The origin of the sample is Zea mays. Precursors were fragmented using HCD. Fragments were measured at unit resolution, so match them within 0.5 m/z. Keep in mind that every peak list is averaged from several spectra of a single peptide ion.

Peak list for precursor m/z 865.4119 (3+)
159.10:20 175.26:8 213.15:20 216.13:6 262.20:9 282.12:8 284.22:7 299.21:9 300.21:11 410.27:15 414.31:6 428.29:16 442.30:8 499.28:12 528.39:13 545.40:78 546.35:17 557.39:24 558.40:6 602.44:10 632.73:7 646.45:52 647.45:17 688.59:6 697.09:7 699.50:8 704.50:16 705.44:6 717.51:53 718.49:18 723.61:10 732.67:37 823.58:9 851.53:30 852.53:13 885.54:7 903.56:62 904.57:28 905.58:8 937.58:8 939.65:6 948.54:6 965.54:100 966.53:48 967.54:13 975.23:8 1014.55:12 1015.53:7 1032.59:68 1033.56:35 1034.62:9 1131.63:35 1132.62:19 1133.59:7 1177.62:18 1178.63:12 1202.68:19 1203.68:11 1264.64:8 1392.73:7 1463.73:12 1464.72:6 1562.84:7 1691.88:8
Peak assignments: {"175.26": "y1", "262.20": "y2", "545.40": "y4", "646.45": "y5", "717.51": "y6", "903.56": "y7", "1032.59": "y8", "1131.63": "y9", "1202.68": "y10", "442.30": "b3", "557.39": "b4", "704.50": "b5", "851.53": "b6", "965.54": "b7", "1177.62": "b9", "1264.64": "b10", "632.73": "b10²⁺", "1392.73": "b11", "697.09": "b11²⁺", "1463.73": "b12", "732.67": "b12²⁺", "1562.84": "b13", "1691.88": "b14", "939.65": "b15²⁺", "975.23": "b16²⁺", "528.39": "y4-NH3", "699.50": "y6-H2O", "885.54": "y7-H2O", "1014.55": "y8-H2O", "948.54": "b7-NH3", "723.61": "b12-H2O²⁺", "414.31": "a3", "823.58": "a6", "159.10": "W immonium", "546.35": "y4 iso1", "558.40": "b4 iso1", "647.45": "y5 iso1", "705.44": "b5 iso1", "718.49": "y6 iso1", "852.53": "b6 iso1", "904.57": "y7 iso1", "966.53": "b7 iso1", "1033.56": "y8 iso1", "1132.62": "y9 iso1", "1178.63": "b9 iso1", "1203.68": "y10 iso1", "1464.72": "b12 iso1"}
Leading candidate: RWVDFFNPDSQAVEWATPWSR - very high
Modifications: none
Theoretical neutral mass: 2593.2139 Da
Explained intensity: 86%
Bonds covered: 16 of 20
Order taken from the database: R1-V3, P8-D9, P18-W19